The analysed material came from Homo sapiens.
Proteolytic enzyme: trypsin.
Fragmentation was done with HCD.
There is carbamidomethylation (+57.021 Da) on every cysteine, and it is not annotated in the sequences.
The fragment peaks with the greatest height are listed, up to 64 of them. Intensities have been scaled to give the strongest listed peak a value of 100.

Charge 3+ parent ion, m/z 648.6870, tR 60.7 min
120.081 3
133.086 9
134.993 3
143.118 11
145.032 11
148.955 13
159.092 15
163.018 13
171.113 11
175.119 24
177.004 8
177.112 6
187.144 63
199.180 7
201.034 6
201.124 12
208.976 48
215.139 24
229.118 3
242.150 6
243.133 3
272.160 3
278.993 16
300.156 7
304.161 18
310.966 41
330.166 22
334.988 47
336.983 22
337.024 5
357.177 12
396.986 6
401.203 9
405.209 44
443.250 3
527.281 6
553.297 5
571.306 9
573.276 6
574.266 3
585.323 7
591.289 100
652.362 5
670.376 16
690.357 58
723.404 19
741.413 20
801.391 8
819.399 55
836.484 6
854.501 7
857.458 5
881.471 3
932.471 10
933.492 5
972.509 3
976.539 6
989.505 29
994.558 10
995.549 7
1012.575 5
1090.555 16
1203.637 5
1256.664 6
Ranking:
1) TLDIQVALTGLEVWTER - 99%
Modifications: none
Theoretical neutral mass: 1943.0364 Da
Precursor error: +1.4 ppm
Matched intensity: 69%
Backbone bonds with an ion: 15 of 16
Protein match: Disintegrin and metalloproteinase domain-containing protein 33 (ADAM33, Q9BZ11)
Protein positions: 250-266
Organism: Homo sapiens
Neutral mass: 1943.039 Da
Fragment assignments:
591.29  y4
187.14  a2
690.36  y5
819.40  y6
405.21  y3
989.51  y8
175.12  y1
215.14  b2
330.17  b3
741.41  b7
723.40  b7-H2O
304.16  y2
1090.56  y9
670.38  b6
159.09  imm W
357.18  int DIQ
201.12  int LD-CO
143.12  int VA-CO
171.11  int VA
994.56  b10-H2O
571.31  b5
401.20  y6-H2O²⁺
801.39  y6-H2O
995.55  b10-NH3
854.50  b8
300.16  int GLE
836.48  b8-H2O
573.28  y4-H2O
1256.66  y11-H2O
242.15  int IQ
1012.58  b10
1203.64  y10
553.30  b5-H2O
652.36  b6-H2O
272.16  int LTG
574.27  y4-NH3
443.25  b4
243.13  int LE
229.12  int LD